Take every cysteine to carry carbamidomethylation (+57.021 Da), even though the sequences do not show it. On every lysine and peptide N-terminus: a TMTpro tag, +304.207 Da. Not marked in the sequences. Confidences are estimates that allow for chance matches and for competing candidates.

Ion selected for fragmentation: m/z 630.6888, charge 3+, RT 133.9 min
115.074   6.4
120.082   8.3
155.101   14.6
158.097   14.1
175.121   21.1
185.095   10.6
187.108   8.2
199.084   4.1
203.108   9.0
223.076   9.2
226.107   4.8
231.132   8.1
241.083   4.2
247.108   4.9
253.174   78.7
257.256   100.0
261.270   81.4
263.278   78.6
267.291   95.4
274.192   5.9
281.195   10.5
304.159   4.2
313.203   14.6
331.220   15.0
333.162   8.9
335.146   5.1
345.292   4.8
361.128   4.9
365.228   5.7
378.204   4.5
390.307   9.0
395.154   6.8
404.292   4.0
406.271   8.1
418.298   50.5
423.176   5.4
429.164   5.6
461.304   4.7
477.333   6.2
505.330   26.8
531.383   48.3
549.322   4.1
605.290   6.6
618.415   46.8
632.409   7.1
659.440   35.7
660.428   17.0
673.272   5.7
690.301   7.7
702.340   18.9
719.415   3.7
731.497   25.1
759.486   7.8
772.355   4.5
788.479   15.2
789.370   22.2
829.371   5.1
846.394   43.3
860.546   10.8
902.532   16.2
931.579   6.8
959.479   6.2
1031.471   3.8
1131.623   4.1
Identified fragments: 175.121 [y1+]; 274.192 [y2+]; 605.290 [y5+]; 702.340 [y6+]; 789.370 [y7+]; 846.394 [y8+]; 959.479 [y9+]; 505.330 [b2+]; 618.415 [b3+]; 731.497 [b4+]; 860.546 [b5+]; 931.579 [b6+]; 772.355 [y7-NH3+]; 829.371 [y8-NH3+]; 477.333 [a2+]; 429.164 [int. PSED]
First choice: TVLLEALGSPSEDVR, confident
Chemical formula: C76[13C]7H141N19[15N]2O28
Calculated monoisotopic mass: 1889.0430 Da
Precursor mass error: +0.8 ppm
Matched intensity: 23%
Bonds covered: 11 of 14
Neutral mass: 1889.045 Da

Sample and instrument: Species: Cricetulus griseus. Conditions of this sample: run type: fraction series; strain: CHO-K1 GS; material: cells; extract: tryptic peptides, high pH reversed-phase fraction; fraction: fraction 2. Peptides were generated by digestion with trypsin. The mass spectrometer used for acquisition was timsTOF Pro.